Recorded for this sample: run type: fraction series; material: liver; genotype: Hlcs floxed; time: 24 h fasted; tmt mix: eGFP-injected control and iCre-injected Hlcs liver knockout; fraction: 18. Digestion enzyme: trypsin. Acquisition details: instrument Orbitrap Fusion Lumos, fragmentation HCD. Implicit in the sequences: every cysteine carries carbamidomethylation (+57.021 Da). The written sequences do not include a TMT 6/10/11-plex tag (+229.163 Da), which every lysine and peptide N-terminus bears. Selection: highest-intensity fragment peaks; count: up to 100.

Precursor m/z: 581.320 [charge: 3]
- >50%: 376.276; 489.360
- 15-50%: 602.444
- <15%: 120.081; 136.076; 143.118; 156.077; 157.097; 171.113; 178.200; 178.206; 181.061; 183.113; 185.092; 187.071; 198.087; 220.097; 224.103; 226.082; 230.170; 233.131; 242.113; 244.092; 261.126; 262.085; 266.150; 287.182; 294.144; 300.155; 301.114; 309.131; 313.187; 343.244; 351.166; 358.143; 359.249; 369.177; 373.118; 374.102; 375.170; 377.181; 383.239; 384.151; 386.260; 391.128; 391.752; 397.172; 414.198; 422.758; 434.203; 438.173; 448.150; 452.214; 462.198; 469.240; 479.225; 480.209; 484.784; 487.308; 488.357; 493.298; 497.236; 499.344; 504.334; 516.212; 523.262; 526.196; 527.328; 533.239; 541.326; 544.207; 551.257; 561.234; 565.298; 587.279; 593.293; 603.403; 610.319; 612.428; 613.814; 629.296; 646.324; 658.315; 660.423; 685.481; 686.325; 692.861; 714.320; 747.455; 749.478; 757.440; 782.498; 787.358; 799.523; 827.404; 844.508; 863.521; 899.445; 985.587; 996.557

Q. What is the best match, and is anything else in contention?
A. QYLDEDM[Oxidation]LLK, probability 95%

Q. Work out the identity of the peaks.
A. y1+ 376.276, y2+ 489.360, y3+ 602.444, y4+ 749.478, y9++ 692.861, y1-NH3+ 359.249, y4-CH4SO+ 685.481, a2+ 493.298, int M[Oxidation]L-CO 233.131, int M[Oxidation]L 261.126, immonium Y 136.076, whole tag 230.170

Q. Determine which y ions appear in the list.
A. y1, y2, y3, y4 and y9.

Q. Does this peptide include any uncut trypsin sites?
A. No site was missed.